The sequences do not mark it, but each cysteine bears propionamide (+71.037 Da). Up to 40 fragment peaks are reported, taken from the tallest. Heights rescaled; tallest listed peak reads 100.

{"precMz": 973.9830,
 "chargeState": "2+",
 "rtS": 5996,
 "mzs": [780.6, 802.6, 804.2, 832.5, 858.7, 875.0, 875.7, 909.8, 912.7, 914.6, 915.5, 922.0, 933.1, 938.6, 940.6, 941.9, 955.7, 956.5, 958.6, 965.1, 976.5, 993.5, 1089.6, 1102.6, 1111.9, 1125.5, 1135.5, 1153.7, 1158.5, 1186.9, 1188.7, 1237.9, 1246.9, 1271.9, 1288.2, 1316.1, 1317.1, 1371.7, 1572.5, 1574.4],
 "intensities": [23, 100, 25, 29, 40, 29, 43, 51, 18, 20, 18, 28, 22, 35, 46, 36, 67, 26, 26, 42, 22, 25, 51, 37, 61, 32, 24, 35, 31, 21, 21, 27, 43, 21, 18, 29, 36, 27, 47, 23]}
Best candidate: VQM[Oxidation]PCLVTALGEMNTPR
Estimated probability: 90%
Mods: oxidation on M3
Formula: C81H139N23O26S3
Explained intensity: 13%
Protein: Electron transfer flavoprotein small subunit (CPZ25_015215, A0A4P9CAI9)
Residues: 168-184
Order not fixed by the main ion series: V1-L6, T8-L10, G11-R17
Peak labels: 804.2 = y7 | 858.7 = b7 | 965.1 = p-H2O²⁺ | 1089.6 = y10 | 1188.7 = y11

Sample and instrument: Taxon: Eubacterium maltosivorans. Recorded for this sample: material: cells; time: late exponential phase. Proteins were cut into peptides with trypsin. The instrument was LTQ Orbitrap, and the fragmentation method was CID. Expect fragment mass errors of up to 0.5 m/z.